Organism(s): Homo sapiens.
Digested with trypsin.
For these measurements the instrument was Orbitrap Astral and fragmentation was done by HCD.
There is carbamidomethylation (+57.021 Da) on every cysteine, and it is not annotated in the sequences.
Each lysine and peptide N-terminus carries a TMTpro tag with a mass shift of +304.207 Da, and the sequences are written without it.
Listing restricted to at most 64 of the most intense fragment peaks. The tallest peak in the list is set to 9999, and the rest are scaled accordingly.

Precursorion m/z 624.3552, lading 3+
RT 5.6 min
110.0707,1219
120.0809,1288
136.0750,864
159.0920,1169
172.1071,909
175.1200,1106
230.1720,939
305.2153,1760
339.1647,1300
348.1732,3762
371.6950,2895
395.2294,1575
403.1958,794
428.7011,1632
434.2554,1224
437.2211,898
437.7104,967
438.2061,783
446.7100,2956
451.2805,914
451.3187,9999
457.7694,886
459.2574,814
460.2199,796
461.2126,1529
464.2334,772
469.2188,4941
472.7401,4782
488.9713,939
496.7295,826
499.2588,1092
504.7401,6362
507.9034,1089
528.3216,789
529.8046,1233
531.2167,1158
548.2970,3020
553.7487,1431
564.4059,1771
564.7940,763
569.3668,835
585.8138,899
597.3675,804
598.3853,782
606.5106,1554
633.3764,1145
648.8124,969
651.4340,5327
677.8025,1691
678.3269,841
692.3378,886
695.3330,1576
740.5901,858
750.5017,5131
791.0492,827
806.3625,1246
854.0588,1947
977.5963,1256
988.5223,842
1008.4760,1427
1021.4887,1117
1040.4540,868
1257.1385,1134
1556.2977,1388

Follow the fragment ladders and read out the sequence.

The precursor at m/z 624.3552, charge 3+, has a neutral mass of 1870.044 Da.

Here is the y series, read from the C-terminus and starting from water plus a proton (19.018):
y1 451.3187: +432.3009 = K(+304.21)
y2 564.4059: +113.0872 = L/I
y3 651.4340: +87.0281 = S
y4 750.5017: +99.0677 = V
Taking the last y ion from MH+ leaves 1120.55 = an unassigned stretch

b ladder as read from the N-terminus, with a proton (1.007) as the base:
b1 434.2554: +433.2481 = E with the terminal +304.21
b2 548.2970: +114.0416 = N
b3 695.3330: +147.0360 = M(+15.99)
b? 1008.4760: +313.1430 = an unassigned stretch

From b 1008.4760, y 750.5017 and the neutral mass: 113.08 = L/I

Partial sequence: ENM[+15.9949]<313.1430>LVSLK. L = Leu or Ile.

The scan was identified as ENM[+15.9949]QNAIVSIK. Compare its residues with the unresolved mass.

313.1430 = QNA (calculated 313.139)
The whole peptide comes to 1870.048 Da, against 1870.044 measured.

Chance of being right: 0.99
Matched peaks:
305.2153 tag ion
434.2554 b1
451.3187 y1
548.2970 b2
564.4059 y2
651.4340 y3
695.3330 b3
750.5017 y4
806.3625 b4-NH3
1008.4760 b6